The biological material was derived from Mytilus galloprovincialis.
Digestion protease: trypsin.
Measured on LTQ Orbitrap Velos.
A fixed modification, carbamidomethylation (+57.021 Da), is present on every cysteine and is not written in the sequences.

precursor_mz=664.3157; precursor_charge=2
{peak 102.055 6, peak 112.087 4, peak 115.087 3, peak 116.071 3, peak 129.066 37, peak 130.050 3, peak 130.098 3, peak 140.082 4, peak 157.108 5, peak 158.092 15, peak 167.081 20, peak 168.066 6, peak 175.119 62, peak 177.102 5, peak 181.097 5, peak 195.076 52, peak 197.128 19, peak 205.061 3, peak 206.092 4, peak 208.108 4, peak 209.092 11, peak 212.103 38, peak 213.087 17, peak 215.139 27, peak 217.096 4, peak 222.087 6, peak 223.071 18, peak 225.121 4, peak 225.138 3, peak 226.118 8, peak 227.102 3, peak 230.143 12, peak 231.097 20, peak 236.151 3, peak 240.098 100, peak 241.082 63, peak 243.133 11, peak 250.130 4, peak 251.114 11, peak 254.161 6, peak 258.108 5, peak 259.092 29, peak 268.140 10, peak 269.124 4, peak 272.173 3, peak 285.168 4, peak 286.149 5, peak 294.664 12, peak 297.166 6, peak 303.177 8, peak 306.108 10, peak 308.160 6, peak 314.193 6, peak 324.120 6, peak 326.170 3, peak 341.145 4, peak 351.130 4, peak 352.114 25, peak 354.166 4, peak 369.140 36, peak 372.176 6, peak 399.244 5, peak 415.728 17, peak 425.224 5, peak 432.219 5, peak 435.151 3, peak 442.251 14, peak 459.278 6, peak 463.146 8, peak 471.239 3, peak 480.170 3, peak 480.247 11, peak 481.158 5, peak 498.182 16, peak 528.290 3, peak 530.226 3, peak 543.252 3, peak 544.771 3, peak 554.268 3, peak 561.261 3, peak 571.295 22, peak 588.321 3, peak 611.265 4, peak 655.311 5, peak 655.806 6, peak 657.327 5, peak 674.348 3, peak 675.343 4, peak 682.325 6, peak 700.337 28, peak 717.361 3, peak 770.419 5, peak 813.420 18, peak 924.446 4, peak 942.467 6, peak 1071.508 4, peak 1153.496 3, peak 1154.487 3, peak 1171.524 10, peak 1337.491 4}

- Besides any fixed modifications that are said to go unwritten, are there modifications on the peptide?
  Reportable modification: yes; cyclisation to pyroglutamate on the N-terminus.

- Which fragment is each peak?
  y1 +R	175.119
y3 +QR	459.278
y4 +E	588.321
y5 +E	717.361
y6++ +L	415.728
y7++ +E	480.247
y8++ +E	544.771
b2 +(pyro)-QQ	240.098
b3 +E	369.140
b4 +E	498.182
b5 +L	611.265
b9	1153.496
y1-H2O	157.108
y1-NH3	158.092
y2-NH3	314.193
y3-NH3	442.251
y4-NH3	571.295
y5-NH3	700.337
y6-NH3	813.420
y7-NH3	942.467
y7-H2O++	471.239
y8-NH3	1071.508
b2-H2O	222.087
b2-NH3	223.071
b3-H2O	351.130
b3-NH3	352.114
b4-H2O	480.170
b4-NH3	481.158
a2	212.103
a3	341.145
precursor-H2O++	655.311
precursor-NH3++	655.806
internal EL-CO	215.139
internal EL-H2O	225.121
internal EE-CO	231.097
internal EE-H2O	241.082
internal EL	243.133
internal QE	258.108
internal EE	259.092
internal QR	285.168
internal EEL-H2O	354.166
internal EEL	372.176
internal EEQR	543.252
immonium E	102.055
immonium R-NH3	112.087

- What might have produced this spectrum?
  (pyro)-QQEELEEQRR, probability 0.99

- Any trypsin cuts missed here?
  The number of missed sites is 1: after R9.

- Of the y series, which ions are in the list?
  y1, y3, y4, y5, y6, y7 and y8.